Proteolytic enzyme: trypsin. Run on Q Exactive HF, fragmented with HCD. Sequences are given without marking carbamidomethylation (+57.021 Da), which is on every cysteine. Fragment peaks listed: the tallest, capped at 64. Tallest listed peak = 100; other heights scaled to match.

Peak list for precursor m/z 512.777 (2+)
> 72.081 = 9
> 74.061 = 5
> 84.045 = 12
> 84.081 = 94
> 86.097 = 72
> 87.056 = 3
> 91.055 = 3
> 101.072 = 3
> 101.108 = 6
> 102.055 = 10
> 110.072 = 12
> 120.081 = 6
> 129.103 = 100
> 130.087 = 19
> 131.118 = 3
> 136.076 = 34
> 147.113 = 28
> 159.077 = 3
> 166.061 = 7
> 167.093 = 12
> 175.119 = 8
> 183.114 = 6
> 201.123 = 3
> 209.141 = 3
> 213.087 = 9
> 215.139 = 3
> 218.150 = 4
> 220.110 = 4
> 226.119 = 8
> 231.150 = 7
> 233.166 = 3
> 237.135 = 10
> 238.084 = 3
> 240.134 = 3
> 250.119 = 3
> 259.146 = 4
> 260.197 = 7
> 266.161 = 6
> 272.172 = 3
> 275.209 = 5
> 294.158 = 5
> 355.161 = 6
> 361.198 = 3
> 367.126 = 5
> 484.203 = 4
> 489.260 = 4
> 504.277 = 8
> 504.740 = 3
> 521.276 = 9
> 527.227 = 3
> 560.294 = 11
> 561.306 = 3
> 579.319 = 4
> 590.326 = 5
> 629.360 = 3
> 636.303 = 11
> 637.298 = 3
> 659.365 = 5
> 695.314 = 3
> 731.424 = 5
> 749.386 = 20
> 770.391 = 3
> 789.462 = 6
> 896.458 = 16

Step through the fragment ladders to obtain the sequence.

A precursor at m/z 512.777 with charge 2+ means a neutral mass of 1023.539 Da.

y series (read from the C-terminus; start 19.018, water plus a proton):
y1 147.113: +128.095 = K
y2 260.197: +113.084 = L/I
y4 521.276: +261.079 = a gap that could be C(+57.02) + T, or M(+15.99) + N
y5 636.303: +115.027 = D
y6 749.386: +113.083 = L/I
y7 896.458: +147.072 = F
The whole peptide (MH+) lies 128.09 above the last y ion, matching K

That gives KFLD[261.079 Da]LK; these steps do not settle the rest. Each L may be isoleucine.

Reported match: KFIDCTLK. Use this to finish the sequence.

261.079 = C(cam)T (calculated 261.078)
Whole peptide: calculated 1023.542 Da, measured 1023.539.

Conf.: firm
Peak identities: imm T at 74.061, imm K-NH3 at 84.081, imm L/I at 86.097, a1 at 101.108, imm F at 120.081, y1-H2O at 129.103, y1-NH3 at 130.087, y1 at 147.113, b2-NH3 at 259.146, y2 at 260.197, y4 at 521.276, y5 at 636.303, y6 at 749.386, y7 at 896.458